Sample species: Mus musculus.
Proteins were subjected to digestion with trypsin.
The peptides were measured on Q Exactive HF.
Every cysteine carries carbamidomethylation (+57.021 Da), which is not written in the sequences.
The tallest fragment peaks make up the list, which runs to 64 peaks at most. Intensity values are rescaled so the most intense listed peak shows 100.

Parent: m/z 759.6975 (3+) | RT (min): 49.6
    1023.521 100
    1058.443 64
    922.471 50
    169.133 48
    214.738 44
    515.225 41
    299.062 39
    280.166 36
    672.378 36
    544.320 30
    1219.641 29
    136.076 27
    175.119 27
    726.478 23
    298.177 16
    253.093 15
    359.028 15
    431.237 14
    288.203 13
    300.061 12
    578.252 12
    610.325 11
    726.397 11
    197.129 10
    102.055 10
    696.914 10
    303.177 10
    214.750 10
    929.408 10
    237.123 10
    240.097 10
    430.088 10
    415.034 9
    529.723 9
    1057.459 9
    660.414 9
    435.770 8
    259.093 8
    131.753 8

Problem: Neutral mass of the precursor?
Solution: Taking the proton mass 1.00728 off the m/z and then multiplying by 3 gives 2276.071 Da.

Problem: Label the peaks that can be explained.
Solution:
  102.055 imm E
  136.076 imm Y
  169.133 int PV-CO
  175.119 y1
  197.129 int PV
  253.093 int HD
  259.093 int Q[Deamidated]E
  280.166 int PVT-H2O
  298.177 int PVT
  303.177 y2
  431.237 y3
  515.225 b4
  529.723 b9++
  544.320 y4
  578.252 b10++
  610.325 y10++
  672.378 y5
  922.471 y7
  929.408 b8
  1023.521 y8
  1058.443 b9
  1219.641 y10

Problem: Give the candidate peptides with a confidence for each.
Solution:
  VYHDPSTQ[Deamidated]EPVTYSQLQQR - 0.90

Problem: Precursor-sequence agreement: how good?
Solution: Calc. m/z 759.6976, error -0.1 ppm.

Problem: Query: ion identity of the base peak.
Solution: m/z 1023.521 represents y8, namely the last 8 residues (TYSQLQQR), charge 1+.